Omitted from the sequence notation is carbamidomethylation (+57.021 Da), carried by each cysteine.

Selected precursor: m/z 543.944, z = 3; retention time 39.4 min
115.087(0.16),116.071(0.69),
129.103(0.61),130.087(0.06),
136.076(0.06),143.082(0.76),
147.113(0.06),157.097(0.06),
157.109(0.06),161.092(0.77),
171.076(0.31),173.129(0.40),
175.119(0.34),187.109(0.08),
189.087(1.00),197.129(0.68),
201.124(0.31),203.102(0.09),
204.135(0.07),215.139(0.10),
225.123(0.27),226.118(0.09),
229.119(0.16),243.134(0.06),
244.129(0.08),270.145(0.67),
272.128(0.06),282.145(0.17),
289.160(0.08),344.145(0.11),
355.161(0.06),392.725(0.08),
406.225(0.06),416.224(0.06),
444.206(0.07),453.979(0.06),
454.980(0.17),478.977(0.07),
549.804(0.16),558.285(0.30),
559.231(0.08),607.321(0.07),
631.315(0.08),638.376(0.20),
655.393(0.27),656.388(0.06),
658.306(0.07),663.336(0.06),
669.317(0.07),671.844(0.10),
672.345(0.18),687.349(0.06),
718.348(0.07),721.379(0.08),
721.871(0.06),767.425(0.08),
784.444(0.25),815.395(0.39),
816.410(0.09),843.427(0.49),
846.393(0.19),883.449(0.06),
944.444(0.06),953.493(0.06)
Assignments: 175.119 (y1), 289.160 (y2), 655.393 (y5), 784.444 (y6), 392.725 (y6^2+), 549.804 (y9^2+), 607.321 (y10^2+), 671.844 (y11^2+), 721.379 (y12^2+), 189.087 (b2), 846.393 (b8), 157.109 (y1-H2O), 638.376 (y5-NH3), 767.425 (y6-NH3), 953.493 (y8-NH3), 663.336 (y11-NH3^2+), 171.076 (b2-H2O), 270.145 (b3-H2O), 161.092 (a2), 344.145 (int. VED), 444.206 (int. EDKA)
Possible identities:
* STVEDKADEPIRNR (confidence 99%)
Protein: Rab proteins geranylgeranyltransferase component A 2 (CHML, P26374) | Precursor neutral mass: 1628.810 Da | Order not fixed by the main ion series: S1-T2, K6-D8, P10-R12

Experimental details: The sample analysed here came from Homo sapiens. Digestion: trypsin. Ion dissociation was performed by HCD.